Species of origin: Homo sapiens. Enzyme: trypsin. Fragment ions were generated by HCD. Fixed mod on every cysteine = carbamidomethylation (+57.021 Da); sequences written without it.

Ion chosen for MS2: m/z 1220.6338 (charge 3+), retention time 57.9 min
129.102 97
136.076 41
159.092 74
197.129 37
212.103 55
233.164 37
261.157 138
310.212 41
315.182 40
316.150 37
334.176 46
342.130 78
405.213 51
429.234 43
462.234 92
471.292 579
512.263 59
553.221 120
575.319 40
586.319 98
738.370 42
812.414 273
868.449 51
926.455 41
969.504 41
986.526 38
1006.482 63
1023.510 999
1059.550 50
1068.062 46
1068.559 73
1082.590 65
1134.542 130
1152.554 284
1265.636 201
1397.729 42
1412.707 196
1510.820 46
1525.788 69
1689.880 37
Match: EDWKPVLTIN[Deamidated]SIIYGLQYLFLEPNPEDPLNK - 0.99
Calculated mass: 3658.8811 Da | Error: -0.4 ppm | Matched intensity: 97% | Backbone bonds with an ion: 16 of 30 | Protein: NEDD8-conjugating enzyme Ubc12 (UBE2M, P61081) | Residues: 117-147 | Protein's organism: Homo sapiens | Measured neutral mass: 3658.880 Da | Order not fixed by the main ion series: E1-L7, N10-I12, Y14-Q17, P25-E26, P28-L29, N30-K31
Ions assigned: y9 (1023.510), y4 (471.292), y10 (1152.554), y7 (812.414), y11 (1265.636), y12 (1412.707), y2 (261.157), y10-H2O (1134.542), int PNPED (553.221), y5 (586.319), y1-H2O (129.102), int YGLQ (462.234), int PED (342.130), imm. W (159.092), b18++ isotope (1068.559), y13 (1525.788), b9 (1082.590), y9-NH3 (1006.482), y9++ (512.263), int PN (212.103), b7 (868.449), int LQY (405.213), b18-NH3++ (1059.550), int IYG (334.176), b18++ (1068.062), b13 (1510.820), int IN[Deamidated]SI (429.234), b12 (1397.729), imm. Y (136.076), b8 (969.504), int PVL (310.212), y8 (926.455), int WK (315.182), b17++ (986.526), int PV (197.129), int IN[Deamidated]S (316.150)